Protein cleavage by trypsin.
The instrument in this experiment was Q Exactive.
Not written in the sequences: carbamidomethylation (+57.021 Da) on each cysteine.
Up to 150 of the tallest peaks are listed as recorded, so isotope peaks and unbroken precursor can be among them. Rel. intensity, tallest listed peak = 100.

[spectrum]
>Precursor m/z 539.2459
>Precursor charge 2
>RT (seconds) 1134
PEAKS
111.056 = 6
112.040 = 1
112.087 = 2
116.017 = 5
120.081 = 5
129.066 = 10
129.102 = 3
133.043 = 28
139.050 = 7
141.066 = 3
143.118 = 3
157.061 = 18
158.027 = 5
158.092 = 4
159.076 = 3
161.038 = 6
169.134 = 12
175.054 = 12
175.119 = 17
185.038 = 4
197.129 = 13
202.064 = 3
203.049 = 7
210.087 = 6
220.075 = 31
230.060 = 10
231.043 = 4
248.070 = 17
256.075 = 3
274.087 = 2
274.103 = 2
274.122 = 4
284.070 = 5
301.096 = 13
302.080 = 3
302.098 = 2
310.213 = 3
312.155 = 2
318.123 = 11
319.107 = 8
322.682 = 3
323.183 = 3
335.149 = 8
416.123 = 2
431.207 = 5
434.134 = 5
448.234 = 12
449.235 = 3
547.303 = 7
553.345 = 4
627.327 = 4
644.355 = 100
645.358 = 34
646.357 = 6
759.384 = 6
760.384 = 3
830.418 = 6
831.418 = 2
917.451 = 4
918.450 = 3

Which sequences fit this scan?
CSADPVLCR (99%)

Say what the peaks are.
175.119 [y1]; 335.149 [y2]; 448.234 [y3]; 547.303 [y4]; 644.355 [y5]; 322.682 [y5²⁺]; 759.384 [y6]; 830.418 [y7]; 917.451 [y8]; 248.070 [b2]; 319.107 [b3]; 434.134 [b4]; 158.092 [y1-NH3]; 318.123 [y2-NH3]; 431.207 [y3-NH3]; 627.327 [y5-NH3]; 230.060 [b2-H2O]; 301.096 [b3-H2O]; 416.123 [b4-H2O]; 133.043 [a1]; 220.075 [a2]; 141.066 [internal-SA-H2O]; 159.076 [internal-SA]; 169.134 [internal-PV-CO]; 197.129 [internal-PV]; 274.103 [internal-SAD]; 274.122 [internal-LC]; 310.213 [internal-PVL]; 312.155 [internal-DPV]; 112.087 [imm R-NH3]; 302.098 [b3-H2O M+1]; 323.183 [y5²⁺ M+1]; 449.235 [y3 M+1]; 645.358 [y5 M+1]; 646.357 [y5 M+2]; 760.384 [y6 M+1]; 831.418 [y7 M+1]; 918.450 [y8 M+1]

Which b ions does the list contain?
b2, b3 and b4.

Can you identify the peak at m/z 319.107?
That peak, m/z 319.107, is b3: the first 3 residues (CSA), charge 1+.